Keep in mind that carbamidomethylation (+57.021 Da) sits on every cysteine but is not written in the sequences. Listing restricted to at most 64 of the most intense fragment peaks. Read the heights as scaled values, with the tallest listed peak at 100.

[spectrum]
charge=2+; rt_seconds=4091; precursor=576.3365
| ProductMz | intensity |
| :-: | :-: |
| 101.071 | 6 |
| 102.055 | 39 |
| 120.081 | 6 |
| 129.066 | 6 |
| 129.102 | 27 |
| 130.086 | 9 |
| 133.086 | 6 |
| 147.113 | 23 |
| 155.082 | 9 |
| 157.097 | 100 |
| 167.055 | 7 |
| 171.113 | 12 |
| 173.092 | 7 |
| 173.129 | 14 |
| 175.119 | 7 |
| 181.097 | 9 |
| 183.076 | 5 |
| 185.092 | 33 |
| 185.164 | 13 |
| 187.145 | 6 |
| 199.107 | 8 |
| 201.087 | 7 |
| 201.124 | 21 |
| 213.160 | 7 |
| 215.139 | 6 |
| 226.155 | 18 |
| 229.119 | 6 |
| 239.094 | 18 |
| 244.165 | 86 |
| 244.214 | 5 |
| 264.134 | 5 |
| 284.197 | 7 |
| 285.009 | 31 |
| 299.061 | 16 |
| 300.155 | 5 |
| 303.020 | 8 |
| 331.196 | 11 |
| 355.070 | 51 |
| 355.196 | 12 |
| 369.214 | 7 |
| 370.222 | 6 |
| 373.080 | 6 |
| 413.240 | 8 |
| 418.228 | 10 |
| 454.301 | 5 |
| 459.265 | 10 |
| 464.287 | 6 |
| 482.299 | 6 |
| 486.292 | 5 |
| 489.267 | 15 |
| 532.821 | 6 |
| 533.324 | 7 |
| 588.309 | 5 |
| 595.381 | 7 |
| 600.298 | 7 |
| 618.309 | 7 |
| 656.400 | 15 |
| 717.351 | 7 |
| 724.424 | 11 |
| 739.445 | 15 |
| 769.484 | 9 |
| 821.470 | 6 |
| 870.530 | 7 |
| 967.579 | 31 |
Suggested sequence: SPPTLGLLEPK
ID confidence: 99%
Elemental formula: C53H90N12O16 | Calculated monoisotopic mass: 1150.6598 Da | Backbone bonds with an ion: 8 of 10 | Protein's organism: Homo sapiens | Stretches of unproven order: G6-L7, L8-E9
Explained peaks: {"imm. E": 102.055, "y1-H2O": 129.102, "y1-NH3": 130.086, "y1": 147.113, "a2": 157.097, "b2": 185.092, "y2-H2O": 226.155, "y2": 244.165, "b3-H2O": 264.134, "internal LGL": 284.197, "y3-H2O": 355.196, "internal PTLG": 369.214, "internal GLLE": 413.240, "internal PTLGL": 482.299, "y4": 486.292, "y10^2": 532.821, "y10^2 iso1": 533.324, "internal PTLGLL": 595.381, "y6": 656.400, "y7": 769.484, "y8": 870.530, "y9": 967.579}

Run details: Species sampled: Homo sapiens. The peptide ions were fragmented by HCD.